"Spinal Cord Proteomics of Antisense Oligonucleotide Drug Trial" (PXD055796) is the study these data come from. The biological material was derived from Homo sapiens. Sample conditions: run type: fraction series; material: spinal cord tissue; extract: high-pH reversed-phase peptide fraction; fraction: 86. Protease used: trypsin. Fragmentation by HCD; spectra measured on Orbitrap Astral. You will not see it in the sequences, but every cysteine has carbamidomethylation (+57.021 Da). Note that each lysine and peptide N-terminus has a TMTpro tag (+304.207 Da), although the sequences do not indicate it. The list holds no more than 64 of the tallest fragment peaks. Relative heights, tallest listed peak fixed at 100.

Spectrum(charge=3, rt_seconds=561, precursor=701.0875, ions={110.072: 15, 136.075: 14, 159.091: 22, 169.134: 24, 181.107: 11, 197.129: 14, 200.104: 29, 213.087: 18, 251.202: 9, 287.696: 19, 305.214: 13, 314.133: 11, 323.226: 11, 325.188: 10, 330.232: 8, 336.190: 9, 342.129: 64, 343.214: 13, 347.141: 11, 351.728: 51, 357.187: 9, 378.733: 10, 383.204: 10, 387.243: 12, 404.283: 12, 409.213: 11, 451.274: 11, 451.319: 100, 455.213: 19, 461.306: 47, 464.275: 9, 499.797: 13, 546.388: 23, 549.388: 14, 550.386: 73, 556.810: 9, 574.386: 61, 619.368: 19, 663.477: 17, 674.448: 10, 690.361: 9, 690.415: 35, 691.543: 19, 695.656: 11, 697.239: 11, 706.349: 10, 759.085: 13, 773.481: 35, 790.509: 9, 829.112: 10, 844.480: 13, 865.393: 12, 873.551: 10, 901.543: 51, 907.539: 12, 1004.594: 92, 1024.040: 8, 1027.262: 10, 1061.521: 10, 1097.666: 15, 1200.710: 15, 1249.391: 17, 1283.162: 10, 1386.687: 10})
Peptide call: VGLQAQPVPDEIVK (confidence 0.99)
Modified residues: only the fixed ones
Calculated monoisotopic mass: 2100.2440 Da
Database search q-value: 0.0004
Protein match: Ankyrin-3 (ANK3, Q12955)
Location: 1177-1190
Organism: Homo sapiens
Observed mass: 2100.241 Da
Fragment matches: 451.32 = y(1), 550.39 = y(2), 663.48 = y(3), 907.54 = y(5), 1004.59 = y(6), 1200.71 = y(8), 404.28 = b(1), 461.31 = b(2), 574.39 = b(3), 773.48 = b(5), 901.54 = b(6), 1097.67 = b(8), 546.39 = a(3), 873.55 = a(6), 169.13 = int PV-28, 197.13 = int PV, 200.10 = int QA, 213.09 = int PD, 325.19 = int QPV, 342.13 = int PDE, 455.21 = int PDEI, 305.21 = intact tag